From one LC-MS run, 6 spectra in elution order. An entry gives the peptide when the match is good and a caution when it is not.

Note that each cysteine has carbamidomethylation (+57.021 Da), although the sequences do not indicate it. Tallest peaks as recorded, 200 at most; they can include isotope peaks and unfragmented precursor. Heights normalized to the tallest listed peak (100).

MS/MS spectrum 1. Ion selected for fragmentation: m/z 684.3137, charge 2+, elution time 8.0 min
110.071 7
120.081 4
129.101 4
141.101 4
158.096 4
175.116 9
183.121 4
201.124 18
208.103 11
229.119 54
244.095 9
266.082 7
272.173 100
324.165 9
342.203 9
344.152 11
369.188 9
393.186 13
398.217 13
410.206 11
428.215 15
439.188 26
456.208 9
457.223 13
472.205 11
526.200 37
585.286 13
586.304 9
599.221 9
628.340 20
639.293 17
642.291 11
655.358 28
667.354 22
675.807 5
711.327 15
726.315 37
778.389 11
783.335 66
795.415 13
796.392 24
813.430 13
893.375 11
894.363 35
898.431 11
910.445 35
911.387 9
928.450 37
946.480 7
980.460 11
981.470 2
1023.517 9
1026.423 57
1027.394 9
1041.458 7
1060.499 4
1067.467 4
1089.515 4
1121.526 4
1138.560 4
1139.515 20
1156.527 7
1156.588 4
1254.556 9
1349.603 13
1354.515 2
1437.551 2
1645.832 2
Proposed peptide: IDIDQGSLSS[Phospho]PR
ID confidence: good, 95%
Fragment assignments:
175.116	y1
272.173	y2
526.200	y4
639.293	y5
726.315	y6
783.335	y7
911.387	y8
456.208	y8 2+
1026.423	y9
1139.515	y10
1254.556	y11
229.119	b2
342.203	b3
457.223	b4
585.286	b5
628.340	y6-H3PO4
813.430	y8-H3PO4
893.375	y8-H2O
894.363	y8-NH3
928.450	y9-H3PO4
711.327	b7-H2O
201.124	a2
675.807	precursor-NH3 2+
472.205	int. DIDQ

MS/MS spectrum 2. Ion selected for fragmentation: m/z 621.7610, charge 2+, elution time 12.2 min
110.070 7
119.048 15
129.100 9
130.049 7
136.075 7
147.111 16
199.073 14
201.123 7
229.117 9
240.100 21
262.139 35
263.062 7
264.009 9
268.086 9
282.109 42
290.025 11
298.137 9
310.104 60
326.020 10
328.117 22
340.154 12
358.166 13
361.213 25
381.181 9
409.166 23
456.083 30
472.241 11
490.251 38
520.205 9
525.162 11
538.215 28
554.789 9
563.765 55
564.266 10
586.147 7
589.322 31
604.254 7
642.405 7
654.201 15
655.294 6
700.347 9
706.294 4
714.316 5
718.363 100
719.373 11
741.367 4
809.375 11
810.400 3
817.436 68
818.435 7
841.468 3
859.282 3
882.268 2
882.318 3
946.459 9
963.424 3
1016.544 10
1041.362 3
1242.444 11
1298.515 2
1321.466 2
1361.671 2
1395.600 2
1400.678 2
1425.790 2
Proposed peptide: [Acetyl]-SS[Phospho]EVEVEVDK
ID confidence: fair, 65%
Lower-ranked matches: [Acetyl]-S[Phospho]SEVEVEVDK (speculative, 35%)
The doubt is over which residue is modified.
Fragment assignments (first sequence):
147.111	y1
262.139	y2
361.213	y3
490.251	y4
589.322	y5
718.363	y6
817.436	y7
946.459	y8
130.049	b1
525.162	b4
654.201	b5
882.318	b7
472.241	y4-H2O
700.347	y6-H2O
199.073	b2-H3PO4
328.117	b3-H3PO4
655.294	b6-H3PO4
201.123	int. EV-CO
229.117	int. EV
719.373	y6 M+1
818.435	y7 M+1

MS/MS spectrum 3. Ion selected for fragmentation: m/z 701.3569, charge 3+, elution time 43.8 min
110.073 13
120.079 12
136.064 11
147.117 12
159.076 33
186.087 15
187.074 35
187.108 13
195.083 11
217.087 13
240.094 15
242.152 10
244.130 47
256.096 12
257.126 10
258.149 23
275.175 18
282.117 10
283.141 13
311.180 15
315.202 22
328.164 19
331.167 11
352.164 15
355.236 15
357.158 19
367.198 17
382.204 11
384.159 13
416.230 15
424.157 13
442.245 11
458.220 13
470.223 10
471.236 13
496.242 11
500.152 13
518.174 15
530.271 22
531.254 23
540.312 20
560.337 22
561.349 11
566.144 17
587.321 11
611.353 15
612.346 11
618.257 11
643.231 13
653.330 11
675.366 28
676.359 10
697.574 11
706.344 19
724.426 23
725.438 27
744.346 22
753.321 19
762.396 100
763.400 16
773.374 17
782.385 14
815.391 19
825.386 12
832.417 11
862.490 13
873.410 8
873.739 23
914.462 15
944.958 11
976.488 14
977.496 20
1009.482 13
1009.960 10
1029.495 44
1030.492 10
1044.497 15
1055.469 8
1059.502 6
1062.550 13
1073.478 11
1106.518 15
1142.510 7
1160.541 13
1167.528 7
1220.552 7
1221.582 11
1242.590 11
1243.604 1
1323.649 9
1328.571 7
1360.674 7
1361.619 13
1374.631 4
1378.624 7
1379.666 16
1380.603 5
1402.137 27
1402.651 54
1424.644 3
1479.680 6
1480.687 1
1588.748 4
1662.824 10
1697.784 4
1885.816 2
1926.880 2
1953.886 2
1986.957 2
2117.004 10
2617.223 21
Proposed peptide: GQAAIVAIGTDEDVSDATIQK
ID confidence: firm, 99%
Fragment assignments:
275.175	y2
560.337	y5
675.366	y6
762.396	y7
976.488	y9
1220.552	y11
1378.624	y13
186.087	b2
257.126	b3
328.164	b4
540.312	b6
611.353	b7
724.426	b8
258.149	y2-NH3
1361.619	y13-NH3
773.374	y15-NH3 2+
914.462	y18-H2O 2+
240.094	b3-NH3
1323.649	b14-NH3
1697.784	b18-NH3
355.236	int. AAIV
763.400	y7 M+1

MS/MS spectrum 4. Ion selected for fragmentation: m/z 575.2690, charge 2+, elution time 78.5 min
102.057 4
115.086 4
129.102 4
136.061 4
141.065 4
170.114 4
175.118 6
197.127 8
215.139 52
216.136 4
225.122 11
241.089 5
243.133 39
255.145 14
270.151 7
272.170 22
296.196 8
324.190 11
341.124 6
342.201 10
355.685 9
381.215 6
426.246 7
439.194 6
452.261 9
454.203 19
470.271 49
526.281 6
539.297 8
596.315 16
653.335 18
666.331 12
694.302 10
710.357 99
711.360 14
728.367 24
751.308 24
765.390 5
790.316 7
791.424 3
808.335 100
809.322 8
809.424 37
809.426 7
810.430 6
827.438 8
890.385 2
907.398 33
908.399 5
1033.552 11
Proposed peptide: ELVGGGS[Phospho]PTPR
ID confidence: firm, 99%
Fragment assignments:
175.118	y1
272.170	y2
470.271	y4
751.308	y7
808.335	y8
907.398	y9
454.203	y9 2+
243.133	b2
342.201	b3
255.145	y2-NH3
452.261	y4-H2O
539.297	y5-H3PO4
270.151	y5-H3PO4 2+
596.315	y6-H3PO4
653.335	y7-H3PO4
710.357	y8-H3PO4
790.316	y8-H2O
355.685	y8-H3PO4 2+
809.426	y9-H3PO4
225.122	b2-H2O
324.190	b3-H2O
381.215	b4-H2O
102.057	a1
215.139	a2
526.281	precursor-H3PO4 2+
711.360	y8-H3PO4 M+1
810.430	y9-H3PO4 M+1
908.399	y9 M+1

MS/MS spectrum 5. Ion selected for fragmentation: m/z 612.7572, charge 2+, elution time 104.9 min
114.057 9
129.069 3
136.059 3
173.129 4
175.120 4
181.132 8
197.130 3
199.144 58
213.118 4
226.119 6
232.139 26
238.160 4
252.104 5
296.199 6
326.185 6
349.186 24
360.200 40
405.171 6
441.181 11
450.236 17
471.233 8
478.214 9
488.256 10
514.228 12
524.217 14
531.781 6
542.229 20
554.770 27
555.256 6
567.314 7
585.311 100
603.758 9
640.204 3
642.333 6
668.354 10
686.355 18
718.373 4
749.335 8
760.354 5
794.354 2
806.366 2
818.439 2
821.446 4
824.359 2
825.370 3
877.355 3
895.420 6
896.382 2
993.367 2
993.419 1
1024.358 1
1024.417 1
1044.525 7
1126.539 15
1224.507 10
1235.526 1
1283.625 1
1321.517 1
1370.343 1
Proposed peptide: [Gln->pyro-Glu]-QLS[Phospho]M[Oxidation]TPQGAGR
ID confidence: firm, 98%
Fragment assignments:
175.120	y1
232.139	y2
360.200	y4
488.256	y5
585.311	y6
686.355	y7
640.204	b5
993.367	b9
471.233	y5-NH3
668.354	y7-H2O
441.181	b4-H3PO4
542.229	b5-H3PO4
824.359	b8-H3PO4
197.130	a2
603.758	precursor-H2O 2+
1224.507	precursor
226.119	int. PQ

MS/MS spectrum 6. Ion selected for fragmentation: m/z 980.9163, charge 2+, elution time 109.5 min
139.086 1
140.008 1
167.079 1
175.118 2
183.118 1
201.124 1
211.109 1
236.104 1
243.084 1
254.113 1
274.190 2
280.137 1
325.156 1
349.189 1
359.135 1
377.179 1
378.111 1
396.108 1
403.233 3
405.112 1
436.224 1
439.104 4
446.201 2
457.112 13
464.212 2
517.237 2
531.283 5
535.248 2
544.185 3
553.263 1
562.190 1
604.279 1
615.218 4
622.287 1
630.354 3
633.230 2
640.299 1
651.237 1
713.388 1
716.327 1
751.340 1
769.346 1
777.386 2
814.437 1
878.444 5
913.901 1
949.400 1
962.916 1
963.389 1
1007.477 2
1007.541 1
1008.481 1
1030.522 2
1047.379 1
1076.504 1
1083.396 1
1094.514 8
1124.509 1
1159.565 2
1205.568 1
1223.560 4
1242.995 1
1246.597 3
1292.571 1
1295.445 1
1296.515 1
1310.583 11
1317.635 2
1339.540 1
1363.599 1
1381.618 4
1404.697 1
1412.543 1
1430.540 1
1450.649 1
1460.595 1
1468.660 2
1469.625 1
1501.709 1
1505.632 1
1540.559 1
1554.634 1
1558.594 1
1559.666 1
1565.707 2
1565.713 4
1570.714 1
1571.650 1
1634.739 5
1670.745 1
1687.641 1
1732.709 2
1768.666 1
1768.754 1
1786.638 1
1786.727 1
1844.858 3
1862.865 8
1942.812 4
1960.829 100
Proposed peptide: EVS[Phospho]PSASESETM[Oxidation]VQEVR
ID confidence: firm, 99%
Fragment assignments:
175.118	y1
274.190	y2
403.233	y3
531.283	y4
630.354	y5
777.386	y6
878.444	y7
1007.477	y8
1094.514	y9
1223.560	y10
1310.583	y11
1381.618	y12
1468.660	y13
1565.713	y14
1732.709	y15
651.237	b6
1083.396	b10
1430.540	b13
1558.594	b14
1687.641	b15
1786.727	b16
814.437	y7-CH4SO
1030.522	y9-CH4SO
1076.504	y9-H2O
1159.565	y10-CH4SO
1205.568	y10-H2O
1246.597	y11-CH4SO
1292.571	y11-H2O
1317.635	y12-CH4SO
1363.599	y12-H2O
1450.649	y13-H2O
1501.709	y14-CH4SO
1634.739	y15-H3PO4
211.109	b2-H2O
378.111	b3-H2O
562.190	b5-H2O
553.263	b6-H3PO4
633.230	b6-H2O
640.299	b7-H3PO4
769.346	b8-H3PO4
1412.543	b13-H2O
1460.595	b14-H3PO4
1540.559	b14-H2O
1768.666	b16-H2O
201.124	a2
1960.829	precursor
1008.481	y8 M+1

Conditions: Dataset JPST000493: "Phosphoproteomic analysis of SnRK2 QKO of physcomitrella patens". The proteins underwent trypsin digestion. Analysis was carried out on TripleTOF 5600.